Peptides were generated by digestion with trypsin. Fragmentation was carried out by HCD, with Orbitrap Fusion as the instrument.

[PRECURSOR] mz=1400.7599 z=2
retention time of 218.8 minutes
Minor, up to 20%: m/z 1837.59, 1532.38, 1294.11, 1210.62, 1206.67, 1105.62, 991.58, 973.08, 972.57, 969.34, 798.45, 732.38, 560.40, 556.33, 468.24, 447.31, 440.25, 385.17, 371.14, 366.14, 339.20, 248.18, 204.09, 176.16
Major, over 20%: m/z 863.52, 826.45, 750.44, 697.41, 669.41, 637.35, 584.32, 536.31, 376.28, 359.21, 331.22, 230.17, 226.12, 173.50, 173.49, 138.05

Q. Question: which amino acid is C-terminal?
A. K, lysine.

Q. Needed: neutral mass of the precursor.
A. 2799.505 Da, i.e. (m/z − 1.00728) × 2.

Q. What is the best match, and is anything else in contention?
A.
1. (tmt)-EPQIEPTADLTGITNQLITC(cam)K(tmt), 0.99

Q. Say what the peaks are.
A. 230.17: tag ion, 359.21: b1, 826.45: b5, 637.35: y3, 584.32: b3, 331.22: a1, 697.41: b4, 376.28: y1, 750.44: y4, 226.12: PQ internal, 536.31: y2, 669.41: a4, 863.52: y5, 1206.67: y8, 798.45: a5, 556.33: a3, 1210.62: b9, 339.20: PQI internal, 468.24: PQIE internal, 385.17: PTAD internal, 991.58: y6, 1105.62: y7